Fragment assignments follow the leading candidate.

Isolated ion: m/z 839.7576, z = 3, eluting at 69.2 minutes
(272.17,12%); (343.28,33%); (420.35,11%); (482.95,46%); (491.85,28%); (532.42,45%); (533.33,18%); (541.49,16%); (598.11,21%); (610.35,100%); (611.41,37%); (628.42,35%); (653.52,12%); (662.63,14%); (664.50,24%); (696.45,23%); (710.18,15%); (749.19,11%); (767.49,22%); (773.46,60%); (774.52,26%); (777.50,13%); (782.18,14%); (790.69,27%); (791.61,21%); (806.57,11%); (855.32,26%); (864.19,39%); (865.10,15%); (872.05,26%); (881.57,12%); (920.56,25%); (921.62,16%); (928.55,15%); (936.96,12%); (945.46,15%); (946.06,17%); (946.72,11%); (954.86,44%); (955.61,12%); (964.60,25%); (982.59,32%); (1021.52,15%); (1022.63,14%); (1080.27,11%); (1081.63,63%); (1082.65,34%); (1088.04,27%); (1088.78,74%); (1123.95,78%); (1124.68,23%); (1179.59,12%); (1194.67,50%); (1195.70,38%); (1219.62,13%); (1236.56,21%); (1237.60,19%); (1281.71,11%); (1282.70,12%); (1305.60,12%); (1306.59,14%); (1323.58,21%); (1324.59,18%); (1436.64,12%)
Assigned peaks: -
Best hit: none found

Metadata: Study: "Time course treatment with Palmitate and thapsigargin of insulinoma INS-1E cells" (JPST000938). Sample from Rattus rattus. The sample: material: INS-1E insulinoma cells; strain: INS-1E. Protease for the digest: trypsin. The instrument was LTQ Orbitrap Velos, and the fragmentation method was CID. Fragment m/z values are accurate only to about 0.5.